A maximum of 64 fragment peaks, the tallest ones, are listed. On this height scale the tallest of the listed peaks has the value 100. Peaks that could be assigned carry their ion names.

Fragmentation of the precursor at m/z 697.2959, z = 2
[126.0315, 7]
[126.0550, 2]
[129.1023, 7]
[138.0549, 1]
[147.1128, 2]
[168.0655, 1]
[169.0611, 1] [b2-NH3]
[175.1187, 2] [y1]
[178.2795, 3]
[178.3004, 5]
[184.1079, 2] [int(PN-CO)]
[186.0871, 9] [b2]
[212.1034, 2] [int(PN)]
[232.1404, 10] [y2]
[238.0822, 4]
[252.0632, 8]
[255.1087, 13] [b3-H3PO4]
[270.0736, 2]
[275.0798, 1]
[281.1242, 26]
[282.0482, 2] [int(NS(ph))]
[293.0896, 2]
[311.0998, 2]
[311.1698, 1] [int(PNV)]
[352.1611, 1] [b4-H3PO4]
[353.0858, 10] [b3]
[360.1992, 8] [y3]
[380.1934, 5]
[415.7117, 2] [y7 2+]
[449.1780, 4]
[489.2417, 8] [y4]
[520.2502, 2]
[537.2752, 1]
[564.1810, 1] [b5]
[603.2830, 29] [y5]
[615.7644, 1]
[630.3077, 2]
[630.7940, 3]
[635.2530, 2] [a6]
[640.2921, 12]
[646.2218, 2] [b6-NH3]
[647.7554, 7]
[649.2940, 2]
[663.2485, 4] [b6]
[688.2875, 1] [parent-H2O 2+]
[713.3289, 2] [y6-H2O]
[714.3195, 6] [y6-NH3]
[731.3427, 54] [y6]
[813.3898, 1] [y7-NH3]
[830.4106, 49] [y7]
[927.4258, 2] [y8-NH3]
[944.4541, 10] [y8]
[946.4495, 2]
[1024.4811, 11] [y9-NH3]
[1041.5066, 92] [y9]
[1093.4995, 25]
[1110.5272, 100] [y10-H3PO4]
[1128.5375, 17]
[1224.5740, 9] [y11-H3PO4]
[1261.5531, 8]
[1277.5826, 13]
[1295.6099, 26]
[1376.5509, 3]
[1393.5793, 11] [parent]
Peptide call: ANS(ph)PNVQNEQGR
ID confidence: very high, 99%
Other contenders: none
Elemental formula: C51H85N20O24P
Error: -0.8 ppm
Share of listed intensity explained: 69%
Cleavages seen: 10 of 11
From protein: Methylcytosine dioxygenase TET (A0A913X8V7)
Residues whose order the peaks leave open: A1-N2

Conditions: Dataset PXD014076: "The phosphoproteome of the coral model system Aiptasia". Sample: Exaiptasia diaphana. Sample details: material: whole anemones; extract: TiO2 phosphopeptide enrichment after high pH fractionation. Digestion enzyme: trypsin. Peaks come from MaxQuant's processed lists, in which most multiply charged fragments are given as 1+.